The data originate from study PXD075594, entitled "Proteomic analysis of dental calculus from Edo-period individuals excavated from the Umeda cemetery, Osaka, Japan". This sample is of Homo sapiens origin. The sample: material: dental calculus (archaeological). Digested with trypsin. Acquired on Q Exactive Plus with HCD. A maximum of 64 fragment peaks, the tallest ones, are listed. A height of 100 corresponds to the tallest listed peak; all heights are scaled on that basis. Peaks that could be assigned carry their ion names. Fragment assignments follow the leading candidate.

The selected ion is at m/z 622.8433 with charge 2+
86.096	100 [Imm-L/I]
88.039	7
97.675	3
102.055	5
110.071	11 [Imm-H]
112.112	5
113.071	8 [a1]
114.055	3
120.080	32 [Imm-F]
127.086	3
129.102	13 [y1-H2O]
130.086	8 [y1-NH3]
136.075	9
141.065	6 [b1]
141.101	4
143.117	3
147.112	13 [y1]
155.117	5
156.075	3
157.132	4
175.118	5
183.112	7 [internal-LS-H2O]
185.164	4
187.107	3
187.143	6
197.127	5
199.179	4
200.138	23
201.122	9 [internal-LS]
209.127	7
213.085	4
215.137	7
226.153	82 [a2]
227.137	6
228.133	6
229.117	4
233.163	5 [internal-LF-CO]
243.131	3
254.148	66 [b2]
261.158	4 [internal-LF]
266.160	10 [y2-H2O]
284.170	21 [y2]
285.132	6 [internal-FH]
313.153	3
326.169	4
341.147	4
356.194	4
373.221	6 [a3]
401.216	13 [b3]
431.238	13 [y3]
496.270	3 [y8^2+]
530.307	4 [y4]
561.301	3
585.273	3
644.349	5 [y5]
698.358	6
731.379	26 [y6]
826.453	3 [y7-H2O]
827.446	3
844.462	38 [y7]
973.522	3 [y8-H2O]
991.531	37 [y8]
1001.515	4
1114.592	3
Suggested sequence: [Delta:H(2)C(2)]-NLFLSNVFHK
ID confidence: 0.85
Monoisotopic mass: 1243.6713 Da; Error: +0.6 ppm; Share of listed intensity explained: 76%; Bonds covered: 9 of 9; Protein match: Serpin B10 (SERPINB10, P48595); Taxon: Homo sapiens; Residues whose order the peaks leave open: none